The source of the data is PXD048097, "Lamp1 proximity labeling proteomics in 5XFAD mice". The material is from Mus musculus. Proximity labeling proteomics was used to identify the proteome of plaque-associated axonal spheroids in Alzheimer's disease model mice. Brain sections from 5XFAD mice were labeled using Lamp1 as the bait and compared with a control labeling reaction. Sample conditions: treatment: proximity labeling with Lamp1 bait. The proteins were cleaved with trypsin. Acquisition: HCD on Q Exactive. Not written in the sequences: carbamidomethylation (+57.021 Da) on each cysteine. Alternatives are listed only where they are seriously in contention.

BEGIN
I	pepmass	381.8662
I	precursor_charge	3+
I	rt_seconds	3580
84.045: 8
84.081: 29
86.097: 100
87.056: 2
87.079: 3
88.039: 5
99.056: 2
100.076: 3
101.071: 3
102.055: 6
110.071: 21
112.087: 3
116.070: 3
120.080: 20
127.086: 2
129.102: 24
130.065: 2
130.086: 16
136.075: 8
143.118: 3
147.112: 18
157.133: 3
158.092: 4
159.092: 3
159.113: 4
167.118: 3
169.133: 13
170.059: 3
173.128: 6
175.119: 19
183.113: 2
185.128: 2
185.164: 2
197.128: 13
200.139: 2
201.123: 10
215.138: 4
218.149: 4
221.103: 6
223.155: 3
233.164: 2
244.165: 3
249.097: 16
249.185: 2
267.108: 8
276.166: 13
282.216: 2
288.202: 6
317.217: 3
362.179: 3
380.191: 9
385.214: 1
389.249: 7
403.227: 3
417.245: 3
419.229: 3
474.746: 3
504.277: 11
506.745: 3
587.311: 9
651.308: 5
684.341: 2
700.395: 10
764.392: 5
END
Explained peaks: immonium E-H2O (84.05) | immonium L/I (86.10) | immonium D (88.04) | immonium E (102.06) | immonium H (110.07) | immonium R-NH3 (112.09) | y1-NH3 (158.09) | y1 (175.12) | a2 (215.14) | y2 (276.17) | b3-H2O (362.18) | b3 (380.19) | y3 (389.25) | y4 (504.28) | y8-H2O 2+ (506.75) | y5-CH4SO (587.31) | y5 (651.31) | y6-CH4SO (700.40) | y6 (764.39)
Leading candidate: LEHIM[Oxidation]DLTR (near certain, 99%)
PTMs: oxidation on M5 | Chemical formula: C48H82N14O16S | Calculated mass: 1142.5754 Da | Explained intensity: 47% | Cleavages seen: 6 of 8 | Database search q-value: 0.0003 | Protein match: Cytoplasmic dynein 1 heavy chain 1 (Dync1h1, Q9JHU4) | Position in protein: 2441-2449 | Taxon: Mus musculus | Precursor neutral mass: 1142.577 Da | Order not fixed by the main ion series: L1-H3